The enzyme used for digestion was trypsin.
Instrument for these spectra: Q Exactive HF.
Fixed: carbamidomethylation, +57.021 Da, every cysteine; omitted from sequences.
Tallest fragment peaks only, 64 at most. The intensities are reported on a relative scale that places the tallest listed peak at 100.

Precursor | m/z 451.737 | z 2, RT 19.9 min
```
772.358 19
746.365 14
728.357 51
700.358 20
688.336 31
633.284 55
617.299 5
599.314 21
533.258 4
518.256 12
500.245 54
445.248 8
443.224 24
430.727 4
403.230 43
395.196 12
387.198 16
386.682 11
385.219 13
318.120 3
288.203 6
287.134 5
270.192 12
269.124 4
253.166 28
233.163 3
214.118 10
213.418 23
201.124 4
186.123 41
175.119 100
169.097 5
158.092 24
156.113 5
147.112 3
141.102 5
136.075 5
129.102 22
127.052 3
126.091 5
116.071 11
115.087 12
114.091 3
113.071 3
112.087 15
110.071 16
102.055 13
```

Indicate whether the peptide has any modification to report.
No, none.

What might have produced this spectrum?
IRDDDLR [0.99]

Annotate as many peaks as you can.
  112.087 imm R-NH3
  158.092 y1-NH3
  175.119 y1
  253.166 b2-NH3
  270.192 b2
  288.203 y2
  385.219 b3
  386.682 y6-NH3^2+
  395.196 y6^2+
  403.230 y3
  443.224 prec-NH3^2+
  500.245 b4
  518.256 y4
  633.284 y5
  700.358 a6
  728.357 b6
  772.358 y6-NH3

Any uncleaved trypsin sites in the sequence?
Total missed: 1 (after R2).

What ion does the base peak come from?
The peak at m/z 175.119 is assigned to y1, which represents the last residue (R), charge 1+.

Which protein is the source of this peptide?
Alkaline ceramidase 1 (Acer1, Q8R4X1), residues 173 to 179.